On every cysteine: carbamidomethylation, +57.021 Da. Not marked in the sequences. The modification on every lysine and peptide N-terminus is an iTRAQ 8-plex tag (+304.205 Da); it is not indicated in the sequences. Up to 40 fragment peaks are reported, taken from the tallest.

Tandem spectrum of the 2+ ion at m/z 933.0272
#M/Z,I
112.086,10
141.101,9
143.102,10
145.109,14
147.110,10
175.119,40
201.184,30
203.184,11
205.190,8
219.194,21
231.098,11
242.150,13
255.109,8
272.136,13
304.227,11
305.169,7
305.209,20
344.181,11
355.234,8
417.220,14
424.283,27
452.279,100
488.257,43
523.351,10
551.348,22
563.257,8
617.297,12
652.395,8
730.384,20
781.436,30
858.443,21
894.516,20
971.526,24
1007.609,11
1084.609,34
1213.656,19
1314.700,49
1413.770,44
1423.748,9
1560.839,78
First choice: FVTELLQLEAGANR (99%)
Molecular formula: C76[13C]7H137N22[15N]O25 | Monoisotopic mass: 1864.0361 Da | Intensity explained: 71% | Bond coverage: 11 of 13 | Source protein: Uncharacterized protein (PTTT1_LOCUS22169, A0A8J9X2B5) | Position in protein: 281-294 | Organism: Phaeodactylum tricornutum | Precursor neutral mass: 1864.040 Da
Peak annotations: y1 at 175.12; y4 at 417.22; y5 at 488.26; y6 at 617.30; y7 at 730.38; y8 at 858.44; y9 at 971.53; y10 at 1084.61; y11 at 1213.66; y12 at 1314.70; y13 at 1413.77; b1 at 452.28; b2 at 551.35; b3 at 652.40; b4 at 781.44; b5 at 894.52; b6 at 1007.61; y2-NH3 at 272.14; a1 at 424.28; a2 at 523.35; int. TE at 231.10; int. LQ at 242.15; int. TEL at 344.18; int. LLQ at 355.23; immonium R-NH3 at 112.09

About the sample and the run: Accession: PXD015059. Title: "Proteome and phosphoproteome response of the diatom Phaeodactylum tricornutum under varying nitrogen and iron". Species: Phaeodactylum tricornutum. Recorded for this sample: material: cells. Cleavage enzyme: trypsin. MS used: LTQ Orbitrap Velos.